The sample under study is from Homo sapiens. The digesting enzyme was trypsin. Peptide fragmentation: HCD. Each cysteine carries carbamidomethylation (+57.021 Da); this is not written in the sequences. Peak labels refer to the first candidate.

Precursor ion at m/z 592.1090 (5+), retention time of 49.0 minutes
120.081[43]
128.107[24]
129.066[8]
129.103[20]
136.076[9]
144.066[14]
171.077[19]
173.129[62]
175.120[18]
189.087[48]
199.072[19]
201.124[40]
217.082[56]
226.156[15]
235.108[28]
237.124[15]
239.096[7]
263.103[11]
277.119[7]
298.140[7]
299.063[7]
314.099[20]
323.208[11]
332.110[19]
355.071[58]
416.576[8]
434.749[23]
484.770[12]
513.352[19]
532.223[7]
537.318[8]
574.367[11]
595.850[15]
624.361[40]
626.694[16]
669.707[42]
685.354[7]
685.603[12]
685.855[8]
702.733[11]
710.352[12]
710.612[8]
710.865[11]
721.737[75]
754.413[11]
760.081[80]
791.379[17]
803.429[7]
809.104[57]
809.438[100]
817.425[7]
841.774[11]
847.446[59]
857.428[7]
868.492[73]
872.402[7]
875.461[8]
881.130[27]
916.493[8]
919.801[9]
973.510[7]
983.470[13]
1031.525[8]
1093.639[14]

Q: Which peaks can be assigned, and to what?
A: 175.120 = y1, 513.352 = y4, 868.492 = y7, 434.749 = y7^2, 1093.639 = y9, 595.850 = y10^2, 624.361 = y11^2, 416.576 = y11^3, 626.694 = y16^3, 669.707 = y17^3, 702.733 = y18^3, 721.737 = y19^3, 760.081 = y20^3, 809.104 = y21^3, 847.446 = y22^3, 881.130 = y23^3, 201.124 = b2, 532.223 = b5, 754.413 = y6-NH3, 298.140 = b3-H2O, 173.129 = a2, 189.087 = internal-TD-CO, 199.072 = internal-TD-H2O, 217.082 = internal-TD, 226.156 = internal-PK, 235.108 = internal-DF-CO, 263.103 = internal-DF, 277.119 = internal-FE, 314.099 = internal-DTD-H2O, 323.208 = internal-PPK, 332.110 = internal-DTD, 120.081 = F immonium, 809.438 = y21^3 M+1

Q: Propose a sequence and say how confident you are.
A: VTDTDFDGVEVRVFEGPPKPEEPLKR
Reliability: 0.99

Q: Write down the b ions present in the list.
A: b2 and b5.

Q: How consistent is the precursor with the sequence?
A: +3.7 ppm, based on a calculated m/z of 592.1068.